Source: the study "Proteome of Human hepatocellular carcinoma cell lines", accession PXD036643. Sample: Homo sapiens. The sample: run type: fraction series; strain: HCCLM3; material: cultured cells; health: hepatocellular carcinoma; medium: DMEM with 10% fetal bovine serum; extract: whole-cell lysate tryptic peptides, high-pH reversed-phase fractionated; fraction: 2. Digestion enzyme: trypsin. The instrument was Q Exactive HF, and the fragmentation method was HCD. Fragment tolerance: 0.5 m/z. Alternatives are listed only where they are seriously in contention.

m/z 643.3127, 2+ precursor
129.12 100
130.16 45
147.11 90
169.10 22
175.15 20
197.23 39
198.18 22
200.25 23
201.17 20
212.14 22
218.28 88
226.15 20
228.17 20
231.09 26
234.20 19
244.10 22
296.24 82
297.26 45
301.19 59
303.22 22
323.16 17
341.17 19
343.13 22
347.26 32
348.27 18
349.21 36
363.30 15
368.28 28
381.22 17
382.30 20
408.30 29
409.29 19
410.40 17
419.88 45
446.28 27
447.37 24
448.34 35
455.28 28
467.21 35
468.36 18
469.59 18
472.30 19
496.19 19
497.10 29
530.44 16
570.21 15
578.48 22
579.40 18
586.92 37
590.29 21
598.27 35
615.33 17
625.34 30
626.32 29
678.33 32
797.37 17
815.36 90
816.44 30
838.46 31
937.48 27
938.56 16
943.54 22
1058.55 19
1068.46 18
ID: INDKHDDVMAK
Estimated confidence: 0.99
Theoretical neutral mass: 1284.6132 Da; Mass error: -1.9 ppm; Explained intensity: 45%; Protein match: 26S proteasome non-ATPase regulatory subunit 1 (PSMD1, Q99460); Residues: 717-727; Precursor neutral mass: 1284.611 Da; Peptide ends: one end was not made by the enzyme; Stretches of unproven order: none
Assignments: 147.11 = y1, 218.28 = y2, 349.21 = y3, 448.34 = y4, 678.33 = y6, 815.36 = y7, 408.30 = y7^2, 943.54 = y8, 472.30 = y8^2, 1058.55 = y9, 586.92 = y10^2, 228.17 = b2, 343.13 = b3, 838.46 = b7, 419.88 = b7^2, 937.48 = b8, 1068.46 = b9, 129.12 = y1-18, 797.37 = y7-18, 590.29 = b5-18, 200.25 = a2 or y2-18, 816.44 = y7 isotope, 938.56 = b8 isotope